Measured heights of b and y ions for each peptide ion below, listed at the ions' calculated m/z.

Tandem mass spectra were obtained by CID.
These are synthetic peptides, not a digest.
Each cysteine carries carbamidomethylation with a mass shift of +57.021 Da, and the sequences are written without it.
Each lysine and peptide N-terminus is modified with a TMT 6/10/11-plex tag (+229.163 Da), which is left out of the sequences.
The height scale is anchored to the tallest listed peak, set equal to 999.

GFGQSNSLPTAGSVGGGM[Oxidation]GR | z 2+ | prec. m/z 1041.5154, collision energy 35
434.260 | 68 <b2>
491.282 | 41 <b3>
493.219 | 14 <y5>
550.240 | 55 <y6>
619.340 | 123 <b4>
649.309 | 27 <y7>
706.372 | 68 <b5>
736.341 | 27 <y8>
793.362 | 178 <y9>
820.415 | 137 <b6>
864.399 | 82 <y10>
898.423 | 14 <y19(2+)>
907.447 | 315 <b7>
965.447 | 27 <y11>
1020.531 | 999 <b8>
1062.500 | 575 <y12>
1117.584 | 27 <b9>
1175.584 | 82 <y13>
1218.632 | 96 <b10>
1262.616 | 82 <y14>
1289.669 | 164 <b11>
1346.690 | 55 <b12>
1376.659 | 55 <y15>
1433.722 | 68 <b13>
1463.691 | 82 <y16>
1532.791 | 123 <b14>
1589.812 | 55 <b15>
1591.749 | 14 <y17>
1646.834 | 27 <b16>
1648.771 | 55 <y18>
1703.855 | 14 <b17>
1907.912 | 27 <b19>

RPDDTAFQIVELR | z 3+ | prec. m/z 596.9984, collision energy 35
175.119 | 36 <y1>
288.203 | 714 <y2>
299.679 | 660 <b3(2+)>
357.193 | 999 <b4(2+)>
386.271 | 36 <b1>
407.716 | 107 <b5(2+)>
417.246 | 71 <y3>
443.235 | 161 <b6(2+)>
452.766 | 18 <y7(2+)>
516.314 | 464 <y4>
580.799 | 36 <b8(2+)>
629.398 | 357 <y5>
637.341 | 375 <b9(2+)>
686.875 | 214 <b10(2+)>
713.378 | 71 <b4>
757.457 | 196 <y6>
807.938 | 54 <b12(2+)>
885.463 | 54 <b6>
904.525 | 125 <y7>
975.562 | 54 <y8>
1032.531 | 54 <b7>
1076.610 | 303 <y9>
1160.590 | 36 <b8>
1191.637 | 125 <y10>

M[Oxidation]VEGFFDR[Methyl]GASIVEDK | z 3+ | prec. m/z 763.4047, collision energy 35
360.210 | 10 <y4(2+)>
376.276 | 689 <y1>
377.206 | 170 <b1>
416.753 | 10 <y5(2+)>
460.269 | 20 <y6(2+)>
476.274 | 50 <b2>
491.303 | 160 <y2>
605.317 | 90 <b3>
609.356 | 999 <y9(2+)>
620.345 | 170 <y3>
621.313 | 120 <b8(2+)>
649.824 | 90 <b9(2+)>
662.338 | 80 <b4>
666.870 | 50 <y10(2+)>
685.342 | 100 <b10(2+)>
719.414 | 310 <y4>
728.858 | 70 <b11(2+)>
740.404 | 70 <y11(2+)>
785.400 | 70 <b12(2+)>
809.406 | 80 <b5>
813.938 | 40 <y12(2+)>
832.498 | 80 <y5>
834.935 | 120 <b13(2+)>
842.449 | 460 <y13(2+)>
899.456 | 200 <b14(2+)>
906.970 | 170 <y14(2+)>
919.530 | 90 <y6>
956.475 | 779 <b6>
990.567 | 70 <y7>
1047.588 | 140 <y8>
1071.502 | 220 <b7>
1217.705 | 10 <y9>
1241.619 | 10 <b8>
1369.677 | 40 <b10>

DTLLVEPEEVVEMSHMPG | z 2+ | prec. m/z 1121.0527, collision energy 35
345.197 | 10 <b1>
559.329 | 40 <b3>
672.413 | 80 <b4>
771.481 | 140 <b5>
900.524 | 280 <b6>
969.490 | 360 <b15(2+)>
1035.010 | 999 <b16(2+)>
1083.537 | 20 <b17(2+)>
1126.619 | 10 <b8>
1255.662 | 40 <b9>
1341.581 | 50 <y12>
1354.730 | 50 <b10>
1453.799 | 60 <b11>
1470.624 | 30 <y13>
1569.692 | 10 <y14>
1582.841 | 60 <b12>
1713.882 | 50 <b13>
1800.914 | 80 <b14>

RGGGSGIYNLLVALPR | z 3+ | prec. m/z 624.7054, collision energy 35
272.172 | 70 <y2>
278.184 | 30 <y5(2+)>
322.688 | 10 <b5(2+)>
351.198 | 70 <b6(2+)>
385.256 | 110 <y3>
386.271 | 30 <b1>
391.268 | 20 <y7(2+)>
407.740 | 130 <b7(2+)>
456.293 | 519 <y4>
489.272 | 260 <b8(2+)>
529.821 | 10 <y9(2+)>
546.293 | 849 <b9(2+)>
555.361 | 869 <y5>
557.336 | 30 <b4>
586.364 | 20 <y10(2+)>
602.835 | 869 <b10(2+)>
644.368 | 20 <b5>
658.390 | 30 <y12(2+)>
659.377 | 999 <b11(2+)>
668.445 | 659 <y6>
701.389 | 60 <b6>
708.912 | 490 <b12(2+)>
744.430 | 220 <b13(2+)>
781.529 | 170 <y7>
800.972 | 140 <b14(2+)>
814.473 | 140 <b7>
849.499 | 20 <b15(2+)>
895.572 | 130 <y8>
977.537 | 60 <b8>
1058.636 | 50 <y9>
1091.579 | 70 <b9>
1204.664 | 40 <b10>
1317.748 | 10 <b11>

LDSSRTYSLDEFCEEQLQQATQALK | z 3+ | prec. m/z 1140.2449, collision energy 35
343.254 | 20 <b1>
376.276 | 210 <y1>
458.281 | 320 <b2>
489.360 | 220 <y2>
526.782 | 20 <b7(2+)>
545.313 | 20 <b3>
558.832 | 10 <y8(2+)>
560.397 | 290 <y3>
570.298 | 60 <b8(2+)>
626.840 | 30 <b9(2+)>
632.345 | 20 <b4>
679.404 | 10 <y10(2+)>
684.354 | 999 <b10(2+)>
688.456 | 170 <y4>
748.875 | 160 <b11(2+)>
788.446 | 40 <b5>
789.503 | 490 <y5>
808.446 | 50 <y12(2+)>
822.409 | 100 <b12(2+)>
860.540 | 390 <y6>
888.462 | 30 <y13(2+)>
889.494 | 40 <b6>
902.425 | 90 <b13(2+)>
961.996 | 20 <y14(2+)>
966.946 | 290 <b14(2+)>
988.599 | 400 <y7>
1026.517 | 30 <y15(2+)>
1031.467 | 360 <b15(2+)>
1052.557 | 90 <b7>
1084.031 | 40 <y16(2+)>
1095.497 | 729 <b16(2+)>
1116.657 | 440 <y8>
1152.039 | 210 <b17(2+)>
1184.089 | 10 <y18(2+)>
1216.068 | 689 <b18(2+)>
1229.741 | 150 <y9>
1252.673 | 60 <b9>
1265.620 | 10 <y19(2+)>
1280.097 | 589 <b19(2+)>
1316.144 | 549 <y20(2+)>
1357.800 | 260 <y10>
1366.140 | 170 <b21(2+)>
1367.700 | 280 <b10>
1394.195 | 40 <y21(2+)>
1430.169 | 370 <b22(2+)>
1437.711 | 20 <y22(2+)>
1465.687 | 180 <b23(2+)>
1481.227 | 669 <y23(2+)>
1486.843 | 120 <y11>
1496.743 | 70 <b11>
1522.229 | 410 <b24(2+)>
1538.740 | 70 <y24(2+)>
1615.885 | 80 <y12>
1643.811 | 90 <b12>
1775.916 | 40 <y13>
1922.984 | 50 <y14>
1932.885 | 40 <b14>

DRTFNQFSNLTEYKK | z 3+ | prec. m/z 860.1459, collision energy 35
345.197 | 317 <b1>
367.270 | 49 <y2(2+)>
375.211 | 24 <b4(2+)>
376.276 | 487 <y1>
432.232 | 49 <b5(2+)>
448.802 | 585 <y3(2+)>
496.262 | 122 <b6(2+)>
501.298 | 97 <b2>
513.323 | 195 <y4(2+)>
563.847 | 292 <y5(2+)>
569.796 | 97 <b7(2+)>
602.346 | 73 <b3>
613.312 | 97 <b8(2+)>
620.389 | 268 <y6(2+)>
670.333 | 780 <b9(2+)>
677.411 | 171 <y7(2+)>
720.927 | 195 <y8(2+)>
726.875 | 365 <b10(2+)>
733.534 | 341 <y2>
749.414 | 122 <b4>
777.399 | 73 <b11(2+)>
794.461 | 244 <y9(2+)>
841.920 | 999 <b12(2+)>
863.457 | 24 <b5>
896.597 | 512 <y3>
915.512 | 171 <y11(2+)>
923.452 | 122 <b13(2+)>
989.046 | 171 <y12(2+)>
991.516 | 97 <b6>
1025.640 | 390 <y4>
1039.570 | 634 <y13(2+)>
1102.081 | 609 <b14(2+)>
1117.620 | 365 <y14(2+)>
1126.687 | 463 <y5>
1138.584 | 73 <b7>
1225.616 | 49 <b8>
1239.771 | 49 <y6>
1339.659 | 97 <b9>
1353.814 | 73 <y7>
1440.846 | 97 <y8>
1452.743 | 49 <b10>
1553.791 | 49 <b11>
1587.915 | 24 <y9>
1682.834 | 122 <b12>
1845.897 | 24 <b13>

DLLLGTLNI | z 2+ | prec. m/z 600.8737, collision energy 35
246.145 | 350 <y2>
359.229 | 180 <y3>
458.281 | 50 <b2>
460.277 | 40 <y4>
517.298 | 230 <y5>
571.365 | 420 <b3>
630.382 | 260 <y6>
684.449 | 569 <b4>
741.471 | 130 <b5>
743.466 | 20 <y7>
842.518 | 669 <b6>
955.603 | 999 <b7>
1069.646 | 80 <b8>

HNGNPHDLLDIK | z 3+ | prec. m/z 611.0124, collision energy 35
326.672 | 60 <b4(2+)>
367.229 | 20 <b1>
375.198 | 50 <b5(2+)>
376.276 | 190 <y1>
443.728 | 80 <b6(2+)>
481.272 | 10 <b2>
489.360 | 350 <y2>
501.241 | 999 <b7(2+)>
538.294 | 20 <b3>
557.783 | 410 <b8(2+)>
590.350 | 220 <y8(2+)>
604.387 | 290 <y3>
614.325 | 20 <b9(2+)>
652.336 | 300 <b4>
671.839 | 579 <b10(2+)>
675.883 | 10 <y10(2+)>
717.471 | 270 <y4>
728.381 | 90 <b11(2+)>
732.904 | 10 <y11(2+)>
749.389 | 10 <b5>
830.555 | 160 <y5>
886.448 | 10 <b6>
945.582 | 150 <y6>
1082.641 | 10 <y7>

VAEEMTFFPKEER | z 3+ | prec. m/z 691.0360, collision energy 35
304.162 | 292 <y2>
329.239 | 154 <b1>
400.276 | 108 <b2>
433.204 | 77 <y3>
444.261 | 138 <y5(2+)>
517.795 | 200 <y6(2+)>
529.318 | 215 <b3>
591.329 | 123 <y7(2+)>
641.853 | 215 <y8(2+)>
658.361 | 922 <b4>
707.374 | 323 <y9(2+)>
771.895 | 230 <y10(2+)>
789.401 | 169 <b5>
790.462 | 108 <y4>
819.952 | 123 <b10(2+)>
836.416 | 230 <y11(2+)>
871.935 | 446 <y12(2+)>
884.473 | 999 <b11(2+)>
887.515 | 338 <y5>
890.449 | 230 <b6>
948.995 | 768 <b12(2+)>
1034.583 | 123 <y6>
1037.517 | 154 <b7>
1181.652 | 61 <y7>
1184.586 | 123 <b8>
1282.699 | 46 <y8>
1413.740 | 15 <y9>
1742.862 | 15 <y12>

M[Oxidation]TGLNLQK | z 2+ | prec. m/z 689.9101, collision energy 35
376.276 | 500 <y1>
648.359 | 500 <b4>
901.567 | 500 <y6>
1002.615 | 999 <y7>
1003.544 | 500 <b7>

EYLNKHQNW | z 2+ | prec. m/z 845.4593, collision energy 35
359.213 | 90 <b1>
522.276 | 90 <b2>
553.834 | 60 <b5(2+)>
584.258 | 70 <y4>
622.364 | 210 <b6(2+)>
635.360 | 90 <b3>
666.357 | 50 <y8(2+)>
686.393 | 410 <b7(2+)>
743.414 | 999 <b8(2+)>
749.403 | 80 <b4>
941.515 | 70 <y5>
1055.558 | 110 <y6>
1106.661 | 140 <b5>
1168.642 | 60 <y7>
1243.720 | 70 <b6>
1331.706 | 120 <y8>

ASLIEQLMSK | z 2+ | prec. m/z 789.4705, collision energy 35
301.207 | 210 <b1>
376.276 | 270 <y1>
388.239 | 390 <b2>
463.308 | 509 <y2>
501.323 | 719 <b3>
594.348 | 719 <y3>
595.854 | 140 <y8(2+)>
614.407 | 659 <b4>
707.432 | 579 <y4>
743.450 | 709 <b5>
835.491 | 569 <y5>
871.509 | 699 <b6>
964.534 | 999 <y6>
984.593 | 609 <b7>
1077.618 | 599 <y7>
1115.633 | 350 <b8>
1190.702 | 200 <y8>
1202.665 | 170 <b9>
1277.734 | 400 <y9>